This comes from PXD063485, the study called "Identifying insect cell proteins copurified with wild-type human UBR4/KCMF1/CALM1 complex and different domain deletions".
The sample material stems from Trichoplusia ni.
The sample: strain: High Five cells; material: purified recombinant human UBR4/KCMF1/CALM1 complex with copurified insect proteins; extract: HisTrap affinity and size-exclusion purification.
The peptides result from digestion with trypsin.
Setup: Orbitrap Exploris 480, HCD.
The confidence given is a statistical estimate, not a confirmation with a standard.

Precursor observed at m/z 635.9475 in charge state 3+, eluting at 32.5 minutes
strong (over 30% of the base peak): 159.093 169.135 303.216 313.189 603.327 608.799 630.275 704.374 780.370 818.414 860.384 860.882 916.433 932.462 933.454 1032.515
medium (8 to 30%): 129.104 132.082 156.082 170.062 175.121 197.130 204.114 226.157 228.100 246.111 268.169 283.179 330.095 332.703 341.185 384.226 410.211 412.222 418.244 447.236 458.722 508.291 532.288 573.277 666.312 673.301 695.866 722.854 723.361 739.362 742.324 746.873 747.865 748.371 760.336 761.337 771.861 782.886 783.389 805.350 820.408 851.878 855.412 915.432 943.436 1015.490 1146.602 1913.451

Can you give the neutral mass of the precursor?
Mass (neutral) 1904.821 Da, computed as (m/z − 1.00728) × 3.

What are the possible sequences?
WC(cam)DLDAHDNDRFVSR (confident)

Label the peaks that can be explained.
{"imm(W)": 159.093, "y10(2+)": 608.799, "prec-NH3(3+)": 630.275, "y14(2+)+i": 860.882, "y14(2+)": 860.384, "y13(2+)": 780.370, "y12(2+)+i": 723.361, "y11(2+)": 666.312, "y12(2+)": 722.854, "y7(2+)": 447.236, "y1": 175.121, "y14-NH3(2+)": 851.878, "y5(2+)": 332.703, "y13-NH3(2+)": 771.861, "y9(2+)": 573.277, "y4": 508.291}

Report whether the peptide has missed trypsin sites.
The chain stayed uncut after R11, which makes 1.